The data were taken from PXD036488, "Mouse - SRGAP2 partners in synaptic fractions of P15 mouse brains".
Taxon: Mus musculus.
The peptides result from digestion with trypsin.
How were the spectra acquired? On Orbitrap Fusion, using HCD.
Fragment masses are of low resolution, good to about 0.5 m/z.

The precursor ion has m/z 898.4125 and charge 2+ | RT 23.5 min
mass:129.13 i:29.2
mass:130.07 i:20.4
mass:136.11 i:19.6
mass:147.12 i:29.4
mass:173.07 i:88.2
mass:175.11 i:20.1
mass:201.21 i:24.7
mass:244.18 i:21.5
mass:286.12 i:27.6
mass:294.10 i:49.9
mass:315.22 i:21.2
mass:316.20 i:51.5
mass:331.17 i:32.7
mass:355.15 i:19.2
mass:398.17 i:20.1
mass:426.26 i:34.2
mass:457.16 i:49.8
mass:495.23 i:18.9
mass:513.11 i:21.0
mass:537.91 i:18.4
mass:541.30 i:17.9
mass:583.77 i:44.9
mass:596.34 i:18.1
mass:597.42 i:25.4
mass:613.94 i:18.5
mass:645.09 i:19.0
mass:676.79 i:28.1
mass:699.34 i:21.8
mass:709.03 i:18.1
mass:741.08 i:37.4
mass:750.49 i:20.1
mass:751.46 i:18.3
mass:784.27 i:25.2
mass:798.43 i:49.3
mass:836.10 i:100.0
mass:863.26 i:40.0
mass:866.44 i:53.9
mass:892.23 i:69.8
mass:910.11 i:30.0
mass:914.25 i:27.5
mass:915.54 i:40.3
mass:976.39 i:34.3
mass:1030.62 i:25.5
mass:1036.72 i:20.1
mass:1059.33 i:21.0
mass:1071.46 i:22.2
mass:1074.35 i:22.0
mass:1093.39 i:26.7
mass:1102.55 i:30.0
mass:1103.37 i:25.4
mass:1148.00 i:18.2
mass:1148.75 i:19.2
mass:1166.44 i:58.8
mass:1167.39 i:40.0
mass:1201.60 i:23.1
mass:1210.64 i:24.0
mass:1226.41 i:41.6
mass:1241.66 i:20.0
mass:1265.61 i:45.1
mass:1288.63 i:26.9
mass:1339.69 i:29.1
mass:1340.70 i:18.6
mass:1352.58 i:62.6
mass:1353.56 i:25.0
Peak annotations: [(129.13, "y1-H2O+"), (136.11, "immonium Y"), (147.12, "y1+"), (173.07, "a2+"), (201.21, "b2+"), (294.10, "y2+"), (316.20, "b3+"), (355.15, "b4-H2O+"), (426.26, "b5-H2O+"), (457.16, "y3+"), (513.11, "b6-H2O+"), (583.77, "y9++"), (613.94, "b12++"), (676.79, "y11++"), (699.34, "y5+"), (741.08, "y13++"), (798.43, "y14++"), (836.10, "y6+"), (1166.44, "y9+"), (1167.39, "y9+ iso1"), (1226.41, "b12+"), (1265.61, "y10+"), (1339.69, "b13+"), (1340.70, "b13+ iso1"), (1352.58, "y11+"), (1353.56, "y11+ iso1")]
Ranking:
1. SLDGASVSENHEIYM[Oxidation]K	0.99
Modifications: oxidation on M15 | Monoisotopic mass: 1794.8094 Da | Explained intensity: 51% | Cleavages seen: 11 of 15